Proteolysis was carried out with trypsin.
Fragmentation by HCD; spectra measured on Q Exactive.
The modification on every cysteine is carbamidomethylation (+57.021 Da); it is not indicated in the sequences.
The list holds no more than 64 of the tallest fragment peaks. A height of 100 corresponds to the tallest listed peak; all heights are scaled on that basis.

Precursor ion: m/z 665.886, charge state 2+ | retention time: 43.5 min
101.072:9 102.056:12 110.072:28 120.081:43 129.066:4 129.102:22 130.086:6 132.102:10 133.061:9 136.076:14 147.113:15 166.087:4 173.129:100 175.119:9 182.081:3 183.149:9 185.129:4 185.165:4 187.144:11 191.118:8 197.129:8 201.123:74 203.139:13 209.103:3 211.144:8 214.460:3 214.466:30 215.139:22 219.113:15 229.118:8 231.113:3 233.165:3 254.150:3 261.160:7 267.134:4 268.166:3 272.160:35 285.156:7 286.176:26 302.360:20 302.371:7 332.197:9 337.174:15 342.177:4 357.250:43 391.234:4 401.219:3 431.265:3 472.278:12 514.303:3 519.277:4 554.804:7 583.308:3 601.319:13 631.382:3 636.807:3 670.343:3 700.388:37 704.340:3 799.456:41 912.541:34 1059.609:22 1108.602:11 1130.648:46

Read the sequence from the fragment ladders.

A neutral mass of 1329.757 Da follows from the precursor at m/z 665.886 with charge 2+.

Beginning at water plus a proton (19.018), read the y ions from the C-terminus:
y1 147.113: +128.095 = K
y3 357.250: +210.137 = possibly L/I + P
y4 472.278: +115.028 = D
y5 601.319: +129.041 = E
y6 700.388: +99.069 = V
y7 799.456: +99.068 = V
y8 912.541: +113.085 = L/I
y9 1059.609: +147.068 = F
y10 1130.648: +71.039 = A
From the final y ion to the full peptide (MH+): 200.12 = possibly L/I + S, or T + V

b ladder, starting at 1.007 for a proton, read from the N-terminus:
b2 201.123: +200.116 = possibly L/I + S, or T + V
b3 272.160: +71.037 = A
b? 631.382: +359.222 = an unresolved gap

The steps fix [gap 200.116]AFLVVED[gap 210.137]K, where a mass stands for residues that they leave open. Mass does not tell L from I, so L stands for either.

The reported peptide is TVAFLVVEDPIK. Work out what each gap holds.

The gap of 200.116 is TV, calculated 200.116.
The gap of 210.137 is PI, calculated 210.137.
Its calculated mass is 1329.754 Da, and the precursor gives 1329.757.

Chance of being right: 99%
Assigned peaks:
147.113,y(1)
357.250,y(3)
472.278,y(4)
601.319,y(5)
700.388,y(6)
799.456,y(7)
912.541,y(8)
1059.609,y(9)
1130.648,y(10)
201.123,b(2)
272.160,b(3)
631.382,b(6)
129.102,y(1)-18
130.086,y(1)-17
583.308,y(5)-18
254.150,b(3)-18
401.219,b(4)-18
514.303,b(5)-18
173.129,a(2)
183.149,internal PI-28
191.118,internal AF-28
211.144,internal PI
219.113,internal AF
229.118,internal VE
233.165,internal FL-28
261.160,internal FL
332.197,internal AFL
431.265,internal VAFL
102.056,Imm-E
120.081,Imm-F